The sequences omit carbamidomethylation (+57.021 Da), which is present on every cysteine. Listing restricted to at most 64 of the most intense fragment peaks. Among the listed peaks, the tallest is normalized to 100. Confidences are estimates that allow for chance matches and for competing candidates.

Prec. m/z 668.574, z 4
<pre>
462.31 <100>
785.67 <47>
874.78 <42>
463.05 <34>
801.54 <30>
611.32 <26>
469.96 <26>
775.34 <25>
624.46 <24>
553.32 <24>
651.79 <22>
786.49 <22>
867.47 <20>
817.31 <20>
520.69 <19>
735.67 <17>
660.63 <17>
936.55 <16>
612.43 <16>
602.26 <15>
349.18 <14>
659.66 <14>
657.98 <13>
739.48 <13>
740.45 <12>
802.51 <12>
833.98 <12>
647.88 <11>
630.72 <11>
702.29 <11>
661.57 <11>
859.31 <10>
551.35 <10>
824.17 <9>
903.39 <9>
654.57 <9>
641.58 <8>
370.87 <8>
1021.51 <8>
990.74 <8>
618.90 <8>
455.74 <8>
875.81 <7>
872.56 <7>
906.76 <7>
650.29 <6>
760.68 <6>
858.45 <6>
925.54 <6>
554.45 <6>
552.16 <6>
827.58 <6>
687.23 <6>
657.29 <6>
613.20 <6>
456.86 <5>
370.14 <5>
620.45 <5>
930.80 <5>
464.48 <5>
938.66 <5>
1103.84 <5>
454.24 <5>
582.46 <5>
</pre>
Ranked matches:
1) RGQTCVVHYTGMLEDGKKFDSSR - 99%
Modified residues: only the fixed ones | Monoisotopic mass: 2670.2643 Da | Bonds covered: 11 of 22 | From protein: Peptidyl-prolyl cis-trans isomerase FKBP1A (Fkbp1a, P26883) | Taxon: Mus musculus | Precursor neutral mass: 2670.267 Da | Residues the ladder does not order: R1-V6, G11-M12, L13-D15, F19-D20, S21-R23
Fragment matches:
- y3+, 349.18
- y5+, 611.32
- y6+, 739.48
- y7+, 867.47
- y8++, 463.05
- y11++, 641.58
- y13++, 735.67
- y14++, 785.67
- y16+++, 624.46
- b6+, 702.29
- b7+, 801.54
- b8++, 469.96
- b9++, 551.35
- b15++, 874.78
- b20+++, 775.34
- y9-H2O+, 1021.51
- y15-H2O++, 858.45
- b7+ M+1, 802.51

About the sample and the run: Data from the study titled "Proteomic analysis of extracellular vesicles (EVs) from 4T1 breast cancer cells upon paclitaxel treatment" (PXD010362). The sample under study is from Mus musculus. Source instrument: LTQ Orbitrap Elite. Low-resolution MS/MS; allow 0.5 m/z on fragment masses.